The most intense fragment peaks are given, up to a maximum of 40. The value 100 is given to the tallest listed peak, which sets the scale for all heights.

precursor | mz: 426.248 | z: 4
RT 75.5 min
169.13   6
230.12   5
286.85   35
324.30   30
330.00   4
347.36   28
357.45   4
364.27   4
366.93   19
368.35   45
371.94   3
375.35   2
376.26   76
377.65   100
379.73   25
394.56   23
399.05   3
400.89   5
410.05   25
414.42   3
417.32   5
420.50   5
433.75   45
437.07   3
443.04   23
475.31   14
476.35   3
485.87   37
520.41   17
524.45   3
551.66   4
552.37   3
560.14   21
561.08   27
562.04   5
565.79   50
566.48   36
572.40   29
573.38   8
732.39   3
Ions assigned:
376.26: y(1) +K(+229.16)
475.31: y(2) +V
572.40: y(3) +P
286.85: y(3)^2+
732.39: y(4) +C(+57.02)
366.93: y(4)^2+
485.87: b(4)^2+
324.30: b(4)^3+
565.79: b(5)^2+ +C(+57.02)
377.65: b(5)^3+
410.05: b(6)^3+ +P
443.04: b(7)^3+ +V
476.35: y(2) isotope
573.38: y(3) isotope
Peptide: (+229.16)-HMK(+229.16)DC(+57.02)PVK(+229.16) [probable, 95%]
Mods: a TMT 6/10/11-plex tag on the N-terminus, a TMT 6/10/11-plex tag on K3, carbamidomethylation on C5 and a TMT 6/10/11-plex tag on K8 | Elemental formula: C66[13C]12H131N16[15N]3O18S2 | Theoretical neutral mass: 1700.9675 Da | Backbone bonds with an ion: 4 of 7 | Residues whose order the peaks leave open: H1-D4

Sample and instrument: In terms of species, the sample is from Rattus norvegicus. Experimental condition: strain: Han Wistar (RjHan:WI); time: 12 weeks on diet; diet: CDAA and CSAA animals mixed in one TMT plex. The digesting enzyme was trypsin. Acquired on Orbitrap Fusion Lumos with CID. Fragments were measured at unit resolution, so match them within 0.5 m/z.